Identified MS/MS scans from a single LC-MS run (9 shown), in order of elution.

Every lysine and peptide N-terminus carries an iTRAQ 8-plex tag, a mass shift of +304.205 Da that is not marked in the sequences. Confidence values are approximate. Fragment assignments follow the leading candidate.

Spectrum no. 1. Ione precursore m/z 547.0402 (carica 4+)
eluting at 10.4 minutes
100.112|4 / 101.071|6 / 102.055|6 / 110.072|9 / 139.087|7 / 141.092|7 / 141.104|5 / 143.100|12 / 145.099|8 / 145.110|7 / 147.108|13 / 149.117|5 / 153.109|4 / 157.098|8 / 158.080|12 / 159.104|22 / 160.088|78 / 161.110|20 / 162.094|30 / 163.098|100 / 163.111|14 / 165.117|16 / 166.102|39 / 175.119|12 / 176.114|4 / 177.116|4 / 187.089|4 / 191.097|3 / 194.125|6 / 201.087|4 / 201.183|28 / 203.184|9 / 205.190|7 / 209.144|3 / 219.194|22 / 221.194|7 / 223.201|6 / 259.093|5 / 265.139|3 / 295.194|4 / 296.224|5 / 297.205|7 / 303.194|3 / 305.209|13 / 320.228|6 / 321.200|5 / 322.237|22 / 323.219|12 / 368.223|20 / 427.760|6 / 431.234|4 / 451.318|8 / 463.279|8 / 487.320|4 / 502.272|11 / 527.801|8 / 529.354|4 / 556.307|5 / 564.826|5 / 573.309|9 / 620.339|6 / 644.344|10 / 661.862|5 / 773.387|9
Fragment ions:
175.12,y(1) +R
431.23,y(3) +QQ
502.27,y(4) +A
573.31,y(5) +A
644.34,y(6) +A
773.39,y(7) +E
295.19,b(2) 2+ +RQ
427.76,b(5) 2+ +PPA
463.28,b(6) 2+ +A
527.80,b(7) 2+ +E
556.31,b(8) 2+ +G
620.34,b(9) 2+ +Q
661.86,b(10)-H2O 2+
101.07,imm. Q
102.06,imm. E
305.21,cleaved tag
Leading candidate: RQPPAAEGQTAEAAAQQR with an M+1 precursor [0.90]
Matched intensity: 16%
Backbone bonds with an ion: 12 of 17

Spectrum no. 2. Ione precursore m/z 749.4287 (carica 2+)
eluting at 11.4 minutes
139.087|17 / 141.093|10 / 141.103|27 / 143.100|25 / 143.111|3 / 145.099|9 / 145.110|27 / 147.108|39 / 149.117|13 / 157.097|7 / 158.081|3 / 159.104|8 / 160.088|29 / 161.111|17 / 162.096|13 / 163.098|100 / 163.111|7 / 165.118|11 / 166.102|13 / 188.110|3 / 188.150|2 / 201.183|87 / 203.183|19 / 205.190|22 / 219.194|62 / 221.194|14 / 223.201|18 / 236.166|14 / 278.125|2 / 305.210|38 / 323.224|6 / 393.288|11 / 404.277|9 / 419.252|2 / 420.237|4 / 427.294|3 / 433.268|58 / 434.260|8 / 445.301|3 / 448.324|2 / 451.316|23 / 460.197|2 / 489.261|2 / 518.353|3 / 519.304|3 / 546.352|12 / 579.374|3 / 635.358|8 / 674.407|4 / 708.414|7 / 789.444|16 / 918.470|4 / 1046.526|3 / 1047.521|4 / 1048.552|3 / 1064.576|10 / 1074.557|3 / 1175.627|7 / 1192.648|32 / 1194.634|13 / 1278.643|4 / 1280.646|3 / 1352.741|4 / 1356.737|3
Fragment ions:
451.32,y(1) +K
579.37,y(2) +Q
708.41,y(3) +E
1064.58,y(6) +IQD
433.27,b(1) +Q
546.35,b(2) +I
674.41,b(3) +Q
789.44,b(4) +D
918.47,b(5) +E
1046.53,b(6) +Q
518.35,a(2)
305.21,cleaved tag
1047.52,b(6) iso1
Leading candidate: QIQDEQK with an M+1 precursor [0.98]
Matched intensity: 20%
Backbone bonds with an ion: 6 of 6

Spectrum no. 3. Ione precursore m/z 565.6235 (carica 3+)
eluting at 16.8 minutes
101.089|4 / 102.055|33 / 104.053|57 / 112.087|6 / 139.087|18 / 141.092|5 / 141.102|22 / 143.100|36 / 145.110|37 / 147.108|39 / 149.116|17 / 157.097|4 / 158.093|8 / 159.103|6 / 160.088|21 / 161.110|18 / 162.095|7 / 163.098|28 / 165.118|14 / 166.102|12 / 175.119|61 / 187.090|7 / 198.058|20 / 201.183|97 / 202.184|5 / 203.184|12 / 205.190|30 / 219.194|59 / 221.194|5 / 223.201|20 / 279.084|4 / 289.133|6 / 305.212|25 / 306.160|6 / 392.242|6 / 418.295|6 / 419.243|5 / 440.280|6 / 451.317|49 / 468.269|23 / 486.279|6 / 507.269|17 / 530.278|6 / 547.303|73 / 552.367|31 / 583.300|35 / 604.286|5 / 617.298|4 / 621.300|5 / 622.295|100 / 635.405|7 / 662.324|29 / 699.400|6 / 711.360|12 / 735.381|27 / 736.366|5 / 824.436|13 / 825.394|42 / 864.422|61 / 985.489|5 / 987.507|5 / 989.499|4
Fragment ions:
451.32,y(1) +K
552.37,y(2) +T
699.40,y(3) +M(+15.99)
392.24,b(1) +S
507.27,b(2) +D
622.30,b(3) +D
735.38,b(4) +I
864.42,b(5) +E
635.41,y(3)-CH4SO
604.29,b(3)-H2O
102.06,imm. E
104.05,imm. M
305.21,cleaved tag
Leading candidate: SDDIEMM(+15.99)TK with an M+1 precursor [0.95]
Matched intensity: 32%
Backbone bonds with an ion: 8 of 8

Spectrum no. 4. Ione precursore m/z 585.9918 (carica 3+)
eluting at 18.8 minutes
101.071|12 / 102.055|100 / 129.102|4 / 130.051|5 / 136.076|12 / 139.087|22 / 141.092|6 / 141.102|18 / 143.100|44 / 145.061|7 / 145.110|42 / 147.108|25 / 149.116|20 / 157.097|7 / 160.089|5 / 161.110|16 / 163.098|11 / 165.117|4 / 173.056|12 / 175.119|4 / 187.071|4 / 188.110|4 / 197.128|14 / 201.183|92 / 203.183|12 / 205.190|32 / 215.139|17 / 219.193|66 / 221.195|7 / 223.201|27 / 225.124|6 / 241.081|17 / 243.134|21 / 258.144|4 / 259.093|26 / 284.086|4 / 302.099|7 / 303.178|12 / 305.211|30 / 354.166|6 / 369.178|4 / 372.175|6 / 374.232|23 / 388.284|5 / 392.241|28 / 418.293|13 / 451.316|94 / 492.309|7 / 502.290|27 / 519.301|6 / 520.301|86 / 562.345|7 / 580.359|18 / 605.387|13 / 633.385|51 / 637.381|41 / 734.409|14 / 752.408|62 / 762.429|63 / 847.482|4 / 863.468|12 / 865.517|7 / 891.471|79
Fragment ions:
451.32,y(1) +K
580.36,y(2) +E
637.38,y(3) +G
752.41,y(4) +N(+0.98)
392.24,b(1) +S
520.30,b(2) +Q
633.39,b(3) +L
762.43,b(4) +E
891.47,b(5) +E
562.35,y(2)-H2O
847.48,y(5)-H2O
502.29,b(2)-H2O
492.31,a(2)
605.39,a(3)
145.06,int N(+0.98)G-CO
173.06,int N(+0.98)G
187.07,int GE
215.14,int LE-CO
225.12,int LE-H2O
241.08,int EE-H2O
243.13,int LE
259.09,int EE
284.09,int N(+0.98)GE-H2O
302.10,int N(+0.98)GE
354.17,int LEE-H2O
372.18,int LEE
101.07,imm. Q
102.06,imm. E
305.21,cleaved tag
Leading candidate: SQLEELN(+0.98)GEK [0.90]
Precursor mass error: +1.4 ppm
Matched intensity: 59%
Backbone bonds with an ion: 9 of 9

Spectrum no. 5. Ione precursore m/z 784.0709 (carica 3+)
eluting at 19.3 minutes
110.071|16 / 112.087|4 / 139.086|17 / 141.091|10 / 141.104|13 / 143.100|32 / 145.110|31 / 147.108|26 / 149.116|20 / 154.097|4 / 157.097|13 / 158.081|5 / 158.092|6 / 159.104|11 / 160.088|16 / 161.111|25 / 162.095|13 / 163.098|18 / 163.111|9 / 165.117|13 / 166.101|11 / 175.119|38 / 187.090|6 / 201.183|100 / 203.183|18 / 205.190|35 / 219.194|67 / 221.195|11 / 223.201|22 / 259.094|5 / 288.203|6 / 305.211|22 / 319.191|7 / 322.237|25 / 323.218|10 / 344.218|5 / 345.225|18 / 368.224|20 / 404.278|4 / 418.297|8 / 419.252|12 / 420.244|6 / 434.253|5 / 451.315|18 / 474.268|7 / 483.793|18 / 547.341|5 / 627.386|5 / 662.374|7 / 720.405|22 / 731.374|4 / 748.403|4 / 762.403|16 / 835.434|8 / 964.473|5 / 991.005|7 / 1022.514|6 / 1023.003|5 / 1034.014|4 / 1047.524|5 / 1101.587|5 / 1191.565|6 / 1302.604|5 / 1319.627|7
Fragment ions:
175.12,y(1) +R
288.20,y(2) +L
345.23,y(3) +G
474.27,y(4) +E
720.41,y(6) +FV
835.43,y(7) +D
964.47,y(8) +E
419.25,b(1) +N
483.79,b(3) 2+ +KD
158.09,y(1)-NH3
1191.57,y(11)-CH4SO
1319.63,y(12)-CH4SO
762.40,parent-CH4SO 3+
112.09,imm. R-NH3
305.21,cleaved tag
Leading candidate: NKDQGSM(+15.99)EDFVEGLR with an M+1 precursor [0.98]
Matched intensity: 21%
Backbone bonds with an ion: 9 of 14

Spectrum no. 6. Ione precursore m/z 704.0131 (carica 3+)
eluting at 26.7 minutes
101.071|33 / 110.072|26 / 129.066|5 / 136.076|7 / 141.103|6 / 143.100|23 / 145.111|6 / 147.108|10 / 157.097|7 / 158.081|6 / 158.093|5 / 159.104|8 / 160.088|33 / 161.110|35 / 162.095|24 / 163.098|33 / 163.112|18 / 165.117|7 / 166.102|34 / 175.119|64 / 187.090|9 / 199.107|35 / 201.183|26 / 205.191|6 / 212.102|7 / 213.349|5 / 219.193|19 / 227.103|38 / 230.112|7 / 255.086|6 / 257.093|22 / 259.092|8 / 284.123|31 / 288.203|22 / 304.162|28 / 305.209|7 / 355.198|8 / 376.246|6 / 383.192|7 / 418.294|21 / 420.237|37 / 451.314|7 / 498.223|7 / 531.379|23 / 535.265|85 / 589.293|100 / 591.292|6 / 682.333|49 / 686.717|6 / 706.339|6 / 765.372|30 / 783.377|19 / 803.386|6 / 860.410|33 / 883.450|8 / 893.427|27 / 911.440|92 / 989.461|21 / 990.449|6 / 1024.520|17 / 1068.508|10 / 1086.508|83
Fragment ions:
175.12,y(1) +R
304.16,y(2) +E
589.29,y(5) +GVE
803.39,y(7) +VN(+0.98)
860.41,y(8) +G
989.46,y(9) +E
1086.51,y(10) +P
420.24,b(1) +D
535.27,b(2) +D
682.33,b(3) +F
783.38,b(4) +T
911.44,b(5) +Q
1024.52,b(6) +I
158.09,y(1)-NH3
1068.51,y(10)-H2O
591.29,y(11)-H2O 2+
706.34,y(13)-NH3 2+
765.37,b(4)-H2O
893.43,b(5)-H2O
883.45,a(5)
157.10,int GV
199.11,int PE-CO
212.10,int TQ-H2O
227.10,int PE
230.11,int TQ
259.09,int EE
284.12,int PEG
383.19,int PEGV
101.07,imm. Q
Leading candidate: DDFTQIPEGVN(+0.98)GVEER [0.98]
Precursor mass error: +0.3 ppm
Matched intensity: 65%
Backbone bonds with an ion: 12 of 15

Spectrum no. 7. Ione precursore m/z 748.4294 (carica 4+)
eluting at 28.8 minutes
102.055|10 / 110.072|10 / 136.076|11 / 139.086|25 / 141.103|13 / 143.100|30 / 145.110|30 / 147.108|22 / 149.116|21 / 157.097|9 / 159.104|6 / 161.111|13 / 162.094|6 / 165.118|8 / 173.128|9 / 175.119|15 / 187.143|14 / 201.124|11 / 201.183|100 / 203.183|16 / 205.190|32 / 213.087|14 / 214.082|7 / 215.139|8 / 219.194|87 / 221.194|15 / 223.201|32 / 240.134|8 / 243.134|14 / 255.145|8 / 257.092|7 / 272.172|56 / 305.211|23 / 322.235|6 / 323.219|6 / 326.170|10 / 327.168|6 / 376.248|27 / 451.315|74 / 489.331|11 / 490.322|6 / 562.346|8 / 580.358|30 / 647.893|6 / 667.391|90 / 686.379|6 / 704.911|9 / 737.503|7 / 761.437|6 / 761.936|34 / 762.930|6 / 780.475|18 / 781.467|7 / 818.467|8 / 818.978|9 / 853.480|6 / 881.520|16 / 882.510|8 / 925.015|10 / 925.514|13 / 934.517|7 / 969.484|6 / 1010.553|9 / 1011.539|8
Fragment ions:
451.32,y(1) +K
580.36,y(2) +E
667.39,y(3) +S
780.48,y(4) +L
881.52,y(5) +T
1010.55,y(6) +E
737.50,b(1) +K
490.32,b(3) 2+ +LE
647.89,b(6) 2+ +LSD
704.91,b(7) 2+ +N
761.94,b(8) 2+ +N
818.47,b(9) 2+ +L
562.35,y(2)-H2O
853.48,b(10)-NH3 2+
925.02,b(12)-H2O 2+
925.51,b(12)-NH3 2+
102.06,imm. E
305.21,cleaved tag
Leading candidate: KLELSDNNLSGSLETLSEK with an M+1 precursor [0.98]
Matched intensity: 32%
Backbone bonds with an ion: 12 of 18

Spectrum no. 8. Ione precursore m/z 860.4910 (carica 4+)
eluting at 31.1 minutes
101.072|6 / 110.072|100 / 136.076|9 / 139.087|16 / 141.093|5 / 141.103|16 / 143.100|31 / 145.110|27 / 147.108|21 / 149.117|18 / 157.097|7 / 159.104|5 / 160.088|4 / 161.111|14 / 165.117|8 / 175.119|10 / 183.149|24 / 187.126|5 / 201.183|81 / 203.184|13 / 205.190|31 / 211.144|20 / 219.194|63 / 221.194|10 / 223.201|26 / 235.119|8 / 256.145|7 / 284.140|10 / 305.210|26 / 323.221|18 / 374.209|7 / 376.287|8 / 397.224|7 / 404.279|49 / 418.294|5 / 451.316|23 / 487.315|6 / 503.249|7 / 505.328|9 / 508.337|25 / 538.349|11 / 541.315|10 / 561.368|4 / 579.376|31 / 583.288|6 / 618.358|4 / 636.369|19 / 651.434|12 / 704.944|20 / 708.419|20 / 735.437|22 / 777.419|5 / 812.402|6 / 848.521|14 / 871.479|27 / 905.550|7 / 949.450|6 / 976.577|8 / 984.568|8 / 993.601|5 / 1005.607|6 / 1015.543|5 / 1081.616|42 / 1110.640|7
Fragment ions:
451.32,y(1) +K
508.34,y(2) +G
579.38,y(3) +A
708.42,y(4) +E
871.48,y(5) +Y
984.57,y(6) +L
1081.62,y(7) +P
541.32,y(7) 2+
1015.54,y(15) 2+
404.28,b(1) +V
505.33,b(2) +T
636.37,b(3) +M
735.44,b(4) +V
848.52,b(5) +I
905.55,b(6) +G
976.58,b(7) +A
704.94,b(8) 2+ +K
1110.64,b(15) 2+
561.37,y(3)-H2O
487.32,b(2)-H2O
618.36,b(3)-H2O
376.29,a(1)
183.15,int PL-CO
211.14,int PL
235.12,int HP
256.15,int PW-CO
284.14,int PW
374.21,int PLY
397.22,int PWL
503.25,int PLYE
583.29,int PWLAD
101.07,imm. Q
110.07,imm. H
136.08,imm. Y
305.21,cleaved tag
Leading candidate: VTMVIGAKPWLADTQHPLYEAGK with an M+1 precursor [0.99]
Matched intensity: 56%
Backbone bonds with an ion: 16 of 22

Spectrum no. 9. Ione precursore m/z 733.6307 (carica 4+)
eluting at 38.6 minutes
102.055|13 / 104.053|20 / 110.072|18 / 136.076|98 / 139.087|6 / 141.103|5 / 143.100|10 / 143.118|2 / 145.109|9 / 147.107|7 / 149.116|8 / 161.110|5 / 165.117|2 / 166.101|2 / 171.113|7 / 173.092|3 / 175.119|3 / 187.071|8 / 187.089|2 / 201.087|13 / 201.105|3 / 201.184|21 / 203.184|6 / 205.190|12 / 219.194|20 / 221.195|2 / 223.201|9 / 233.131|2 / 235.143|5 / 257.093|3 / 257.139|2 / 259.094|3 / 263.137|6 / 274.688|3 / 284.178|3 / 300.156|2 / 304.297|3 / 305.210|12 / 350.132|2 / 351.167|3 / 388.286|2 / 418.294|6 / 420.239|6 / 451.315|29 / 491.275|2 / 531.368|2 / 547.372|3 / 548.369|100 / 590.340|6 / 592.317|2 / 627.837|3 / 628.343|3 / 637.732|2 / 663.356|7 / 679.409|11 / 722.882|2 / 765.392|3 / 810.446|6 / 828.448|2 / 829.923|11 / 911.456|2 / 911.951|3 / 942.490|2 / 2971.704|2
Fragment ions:
451.32,y(1) +K
548.37,y(2) +P
274.69,y(2) 2+
679.41,y(3) +M
810.45,y(4) +M
420.24,b(1) +D
491.28,b(2) +A
590.34,b(3) +V
828.45,b(5) +TH
942.49,b(6) +N
592.32,b(8) 2+ +QL
627.84,b(9) 2+ +A
663.36,b(10) 2+ +A
765.39,b(12) 2+ +FG
829.92,b(13) 2+ +E
911.46,b(14) 2+ +Y
143.12,int AV-CO
171.11,int AV
173.09,int AE-CO
187.07,int GE
201.09,int AE
235.14,int YV-CO
263.14,int YV
300.16,int VAE
350.13,int GEY
102.06,imm. E
104.05,imm. M
110.07,imm. H
136.08,imm. Y
305.21,cleaved tag
628.34,b(9) 2+ iso1
911.95,b(14) 2+ iso1
Leading candidate: DAVTHNQLAAFGEYVAEMMPK with an M+1 precursor [0.99]
Matched intensity: 71%
Backbone bonds with an ion: 15 of 20

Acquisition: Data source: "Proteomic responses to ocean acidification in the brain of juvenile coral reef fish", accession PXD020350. Derived from Acanthochromis polyacanthus. Whole brain proteins from AllPrep flow-through, acetone precipitated, urea lysis, trypsin digestion, Sep-Pak desalting, iTRAQ 8-plex labelling of pooled samples, SCX fractionation into 15 fractions, nanoLC-MS/MS on Q Exactive HF, positive mode, top-10 HCD, three technical replicates. The sample: material: whole brain; time: juvenile, 5 weeks old; extract: protein, tryptic peptides, SCX fractionated; mixed channels: control and elevated CO2 (short-term, long-term, inter-generational) for sensitive and tolerant parental phenotypes. The digest was prepared with trypsin. The instrument in this experiment was Q Exactive HF.